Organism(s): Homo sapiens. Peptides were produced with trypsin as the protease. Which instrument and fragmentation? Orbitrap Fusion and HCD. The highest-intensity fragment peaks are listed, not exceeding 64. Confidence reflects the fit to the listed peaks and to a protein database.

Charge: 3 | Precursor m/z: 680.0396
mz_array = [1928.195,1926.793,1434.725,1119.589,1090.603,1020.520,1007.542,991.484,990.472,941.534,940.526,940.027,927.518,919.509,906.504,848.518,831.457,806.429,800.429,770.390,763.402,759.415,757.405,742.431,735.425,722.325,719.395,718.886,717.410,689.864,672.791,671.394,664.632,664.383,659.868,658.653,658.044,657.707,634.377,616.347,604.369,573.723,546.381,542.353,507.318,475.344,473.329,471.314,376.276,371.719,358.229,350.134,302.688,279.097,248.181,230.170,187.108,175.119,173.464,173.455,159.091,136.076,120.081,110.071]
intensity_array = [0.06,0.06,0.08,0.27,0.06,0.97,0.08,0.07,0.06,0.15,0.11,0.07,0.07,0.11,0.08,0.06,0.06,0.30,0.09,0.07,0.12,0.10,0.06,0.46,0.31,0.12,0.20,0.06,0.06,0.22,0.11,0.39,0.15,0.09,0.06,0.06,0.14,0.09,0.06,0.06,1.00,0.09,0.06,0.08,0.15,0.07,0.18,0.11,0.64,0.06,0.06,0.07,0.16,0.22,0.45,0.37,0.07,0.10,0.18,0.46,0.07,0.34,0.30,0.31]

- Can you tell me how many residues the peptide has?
  Its length is 14 residues.

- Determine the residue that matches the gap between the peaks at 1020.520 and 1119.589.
  Spacing 99.069 -> valine (V), residue mass 99.068.

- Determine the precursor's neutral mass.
  Multiplying (m/z − 1.00728) by 3 gives a neutral mass of 2037.097 Da.

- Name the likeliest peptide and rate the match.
  1) [TMT6plex]-QIAEAYDVLSDPMK[TMT6plex] (very strong)

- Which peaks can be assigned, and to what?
  376.276  y1 +K[TMT6plex]
507.318  y2 +M
604.369  y3 +P
302.688  y3++
719.395  y4 +D
806.429  y5 +S
919.509  y6 +L
358.229  b1 +[TMT6plex]-Q
471.314  b2 +I
542.353  b3 +A
671.394  b4 +E
742.431  b5 +A
1020.520  b7 +YD
1119.589  b8 +V
1434.725  b11 +LSD
279.097  internal YD
350.134  internal AYD
136.076  Y immonium
230.170  cleaved tag